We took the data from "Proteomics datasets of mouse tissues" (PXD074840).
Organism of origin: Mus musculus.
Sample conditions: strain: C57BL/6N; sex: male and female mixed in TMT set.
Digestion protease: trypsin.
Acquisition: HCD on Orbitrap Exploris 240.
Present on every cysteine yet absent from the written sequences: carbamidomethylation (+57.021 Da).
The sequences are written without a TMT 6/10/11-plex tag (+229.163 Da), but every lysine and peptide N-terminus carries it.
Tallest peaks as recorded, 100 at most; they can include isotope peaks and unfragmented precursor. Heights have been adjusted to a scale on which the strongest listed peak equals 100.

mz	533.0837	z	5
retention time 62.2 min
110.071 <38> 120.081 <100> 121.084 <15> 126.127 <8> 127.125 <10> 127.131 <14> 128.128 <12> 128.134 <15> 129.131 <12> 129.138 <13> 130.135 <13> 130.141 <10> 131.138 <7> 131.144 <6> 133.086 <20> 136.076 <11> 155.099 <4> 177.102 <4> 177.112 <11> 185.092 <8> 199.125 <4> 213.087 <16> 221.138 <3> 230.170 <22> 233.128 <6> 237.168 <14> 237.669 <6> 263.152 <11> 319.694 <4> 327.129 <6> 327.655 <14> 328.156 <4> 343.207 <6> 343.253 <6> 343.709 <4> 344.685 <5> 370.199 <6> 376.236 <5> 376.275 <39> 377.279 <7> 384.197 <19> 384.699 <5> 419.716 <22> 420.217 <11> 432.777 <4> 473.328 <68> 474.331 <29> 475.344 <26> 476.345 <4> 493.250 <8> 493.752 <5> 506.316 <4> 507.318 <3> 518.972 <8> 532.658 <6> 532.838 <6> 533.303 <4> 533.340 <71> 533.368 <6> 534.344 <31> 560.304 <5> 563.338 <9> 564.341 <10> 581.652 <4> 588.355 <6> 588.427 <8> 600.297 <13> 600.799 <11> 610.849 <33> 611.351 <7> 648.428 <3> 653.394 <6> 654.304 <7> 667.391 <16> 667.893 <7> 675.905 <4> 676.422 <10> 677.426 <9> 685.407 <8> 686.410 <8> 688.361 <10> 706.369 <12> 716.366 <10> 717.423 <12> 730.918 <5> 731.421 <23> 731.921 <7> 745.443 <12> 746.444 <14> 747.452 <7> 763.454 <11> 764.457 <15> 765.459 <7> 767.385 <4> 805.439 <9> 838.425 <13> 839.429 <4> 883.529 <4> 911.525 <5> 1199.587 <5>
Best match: DHGDLAFVDVPNDSSFQIVK
Confidence: 0.90
PTMs: only the fixed ones
Molecular formula: C114[13C]8H187N27[15N]2O37
Monoisotopic mass: 2660.3852 Da
Mass error: -1.1 ppm
Cleavages seen: 8 of 19
From protein: Arginase-1 (Arg1, Q61176)
Location: 49-68
Taxon: Mus musculus
Precursor neutral mass: 2660.382 Da
Order not shown by the fragments: D1-D4, V8-D9, V10-Q17
Labelled peaks: 120.081 -> immonium F, 376.275 -> y(1), 110.071 -> immonium H, 475.344 -> y(2), 230.170 -> intact tag, 419.716 -> b(6)^2, 384.197 -> b(5)^2, 121.084 -> immonium F M+1, 128.134 -> reporter ion, 327.655 -> b(4)^2, 127.131 -> reporter ion, 600.297 -> b(9)^2, 129.138 -> reporter ion, 130.135 -> reporter ion, 838.425 -> b(6), 128.128 -> reporter ion, 129.131 -> reporter ion, 420.217 -> b(6)^2 M+1, 600.799 -> b(9)^2 M+1, 127.125 -> reporter ion, 130.141 -> reporter ion, 588.427 -> y(3), 126.127 -> reporter ion, 493.250 -> b(7)^2, 131.138 -> reporter ion, 654.304 -> b(4), 377.279 -> y(1) M+1, 327.129 -> int(PND), 131.144 -> reporter ion, 384.699 -> b(5)^2 M+1, 493.752 -> b(7)^2 M+1, 1199.587 -> b(9), 328.156 -> b(4)^2 M+1, 476.345 -> y(2) M+1, 839.429 -> b(6) M+1, 767.385 -> b(5)